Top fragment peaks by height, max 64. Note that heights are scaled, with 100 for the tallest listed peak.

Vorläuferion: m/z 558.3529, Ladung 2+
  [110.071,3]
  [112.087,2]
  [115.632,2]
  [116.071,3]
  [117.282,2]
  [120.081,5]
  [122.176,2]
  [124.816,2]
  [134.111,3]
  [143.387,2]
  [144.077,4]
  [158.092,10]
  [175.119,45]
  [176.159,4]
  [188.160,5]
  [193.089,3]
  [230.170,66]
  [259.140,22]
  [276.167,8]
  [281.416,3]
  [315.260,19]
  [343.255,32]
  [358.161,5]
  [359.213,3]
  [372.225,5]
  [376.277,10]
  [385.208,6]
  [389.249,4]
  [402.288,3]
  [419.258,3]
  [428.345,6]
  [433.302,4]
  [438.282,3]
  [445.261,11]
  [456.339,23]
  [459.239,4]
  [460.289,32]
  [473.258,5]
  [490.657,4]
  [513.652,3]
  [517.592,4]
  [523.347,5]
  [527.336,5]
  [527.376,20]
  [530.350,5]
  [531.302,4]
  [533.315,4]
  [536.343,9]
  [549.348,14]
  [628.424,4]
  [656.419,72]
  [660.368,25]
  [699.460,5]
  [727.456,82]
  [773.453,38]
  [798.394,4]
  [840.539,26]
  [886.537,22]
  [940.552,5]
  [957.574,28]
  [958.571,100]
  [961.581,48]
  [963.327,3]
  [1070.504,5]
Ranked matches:
1. [+229.1629]-LIAEALTR (0.99)
Theoretical neutral mass: 1114.6913 Da
Explained intensity: 61%
Cleavages seen: 7 of 7
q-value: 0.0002
Source protein: BOS complex subunit NCLN (NCLN, A0A8I3NGV2)
Residues: 417-424
Observed mass: 1114.691 Da
Order not shown by the fragments: none
Annotated peaks:
  [110.071,3] none
  [112.087,2] imm(R-17)
  [115.632,2] none
  [116.071,3] none
  [117.282,2] none
  [120.081,5] none
  [122.176,2] none
  [124.816,2] none
  [134.111,3] none
  [143.387,2] none
  [144.077,4] none
  [158.092,10] y1-17
  [175.119,45] y1
  [176.159,4] none
  [188.160,5] none
  [193.089,3] none
  [230.170,66] intact tag
  [259.140,22] y2-17
  [276.167,8] y2
  [281.416,3] none
  [315.260,19] a1
  [343.255,32] b1
  [358.161,5] none
  [359.213,3] none
  [372.225,5] y3-17
  [376.277,10] none
  [385.208,6] internal IAEA
  [389.249,4] y3
  [402.288,3] none
  [419.258,3] none
  [428.345,6] a2
  [433.302,4] none
  [438.282,3] none
  [445.261,11] none
  [456.339,23] b2
  [459.239,4] none
  [460.289,32] y4
  [473.258,5] none
  [490.657,4] none
  [513.652,3] none
  [517.592,4] none
  [523.347,5] none
  [527.336,5] none
  [527.376,20] b3
  [530.350,5] none
  [531.302,4] none
  [533.315,4] none
  [536.343,9] none
  [549.348,14] prec-18^2
  [628.424,4] a4
  [656.419,72] b4
  [660.368,25] y6
  [699.460,5] a5
  [727.456,82] b5
  [773.453,38] y7
  [798.394,4] none
  [840.539,26] b6
  [886.537,22] none
  [940.552,5] none
  [957.574,28] none
  [958.571,100] none
  [961.581,48] none
  [963.327,3] none
  [1070.504,5] none

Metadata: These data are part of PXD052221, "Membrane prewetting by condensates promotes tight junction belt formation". The sample derives from Canis lupus familiaris. The sample: strain: MDCK-II. Digestion of the proteins employed trypsin. Instrument used: Orbitrap Fusion Lumos.